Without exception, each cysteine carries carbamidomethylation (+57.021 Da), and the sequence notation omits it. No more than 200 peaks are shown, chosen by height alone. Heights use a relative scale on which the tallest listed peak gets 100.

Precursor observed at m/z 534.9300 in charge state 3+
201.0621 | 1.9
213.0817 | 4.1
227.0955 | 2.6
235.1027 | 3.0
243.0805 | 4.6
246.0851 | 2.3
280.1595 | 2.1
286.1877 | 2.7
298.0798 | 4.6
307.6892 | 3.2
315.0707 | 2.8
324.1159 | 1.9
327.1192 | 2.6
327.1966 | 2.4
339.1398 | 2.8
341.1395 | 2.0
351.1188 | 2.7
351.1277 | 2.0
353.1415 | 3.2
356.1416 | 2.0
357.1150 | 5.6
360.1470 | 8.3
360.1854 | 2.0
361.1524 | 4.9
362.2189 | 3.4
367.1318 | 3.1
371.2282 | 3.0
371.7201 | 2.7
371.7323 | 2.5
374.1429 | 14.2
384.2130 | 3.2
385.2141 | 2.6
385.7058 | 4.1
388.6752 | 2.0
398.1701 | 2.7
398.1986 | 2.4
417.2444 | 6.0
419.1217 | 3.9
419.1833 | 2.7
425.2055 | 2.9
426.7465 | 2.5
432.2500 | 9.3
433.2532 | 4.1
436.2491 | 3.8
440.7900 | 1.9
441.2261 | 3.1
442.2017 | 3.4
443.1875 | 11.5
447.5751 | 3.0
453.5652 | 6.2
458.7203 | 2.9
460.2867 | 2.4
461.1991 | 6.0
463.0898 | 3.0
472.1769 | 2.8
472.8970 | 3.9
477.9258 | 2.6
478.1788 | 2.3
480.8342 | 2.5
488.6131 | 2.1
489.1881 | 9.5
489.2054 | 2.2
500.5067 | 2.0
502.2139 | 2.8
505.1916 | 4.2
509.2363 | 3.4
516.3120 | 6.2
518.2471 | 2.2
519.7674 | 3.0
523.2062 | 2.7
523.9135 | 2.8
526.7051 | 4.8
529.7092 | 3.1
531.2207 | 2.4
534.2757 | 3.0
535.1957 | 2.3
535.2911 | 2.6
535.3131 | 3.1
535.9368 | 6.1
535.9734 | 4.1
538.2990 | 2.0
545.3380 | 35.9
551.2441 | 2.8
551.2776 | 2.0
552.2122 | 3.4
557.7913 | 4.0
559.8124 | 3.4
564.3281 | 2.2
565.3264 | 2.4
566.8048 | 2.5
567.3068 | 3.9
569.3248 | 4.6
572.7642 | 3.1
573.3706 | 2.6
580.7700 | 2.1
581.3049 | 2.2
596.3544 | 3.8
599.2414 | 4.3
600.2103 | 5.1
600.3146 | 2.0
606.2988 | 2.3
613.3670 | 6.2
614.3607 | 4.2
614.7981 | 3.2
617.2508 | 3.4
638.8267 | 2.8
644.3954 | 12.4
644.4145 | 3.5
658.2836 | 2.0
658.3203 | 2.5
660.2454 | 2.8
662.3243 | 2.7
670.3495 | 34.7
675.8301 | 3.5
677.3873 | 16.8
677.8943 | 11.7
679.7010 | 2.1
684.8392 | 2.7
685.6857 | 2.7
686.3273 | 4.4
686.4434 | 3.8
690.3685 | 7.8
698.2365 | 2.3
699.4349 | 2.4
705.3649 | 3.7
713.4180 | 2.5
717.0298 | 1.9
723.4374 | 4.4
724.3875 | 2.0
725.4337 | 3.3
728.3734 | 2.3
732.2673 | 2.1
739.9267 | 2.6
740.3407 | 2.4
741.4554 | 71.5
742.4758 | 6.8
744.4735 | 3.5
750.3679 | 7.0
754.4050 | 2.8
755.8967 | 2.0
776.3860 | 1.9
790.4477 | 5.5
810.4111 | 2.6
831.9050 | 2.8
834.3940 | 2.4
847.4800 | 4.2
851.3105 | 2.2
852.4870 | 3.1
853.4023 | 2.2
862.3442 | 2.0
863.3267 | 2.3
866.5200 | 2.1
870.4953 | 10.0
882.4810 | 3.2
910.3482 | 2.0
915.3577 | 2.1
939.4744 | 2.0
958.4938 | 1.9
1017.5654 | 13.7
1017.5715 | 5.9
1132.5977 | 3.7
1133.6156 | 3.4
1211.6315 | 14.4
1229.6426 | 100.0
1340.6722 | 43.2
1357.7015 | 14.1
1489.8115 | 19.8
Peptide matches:
* NMQPDFEPVIERK - confident, 99%
PTMs: none
Chemical formula: C70H111N19O22S
Calculated monoisotopic mass: 1601.7872 Da
Mass error: -11.8 ppm
Backbone bonds with an ion: 9 of 12
Neutral mass: 1601.768 Da
Stretches of unproven order: N1-M2, E11-K13
Interpreted peaks:
ion	m/z
b2+	246.0851
y2-NH3+	286.1877
b3-H2O+	356.1416
b3-NH3+	357.1150
y6++	371.2282
y6++ M+1	371.7323
b3+	374.1429
y7-H2O++	426.7465
y3+	432.2500
y3+ M+1	433.2532
y4+	545.3380
y9-H2O++	557.7913
y9++	566.8048
y5+	644.4145
y11-H2O++	670.3495
y6-H2O+	723.4374
y6+	741.4554
y7-H2O+	852.4870
b7+	862.3442
y7+	870.4953
y8+	1017.5715
y9+	1132.5977
y10-H2O+	1211.6315
y10+	1229.6426
y11-NH3+	1340.6722
y11+	1357.7015

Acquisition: The digest was prepared with trypsin.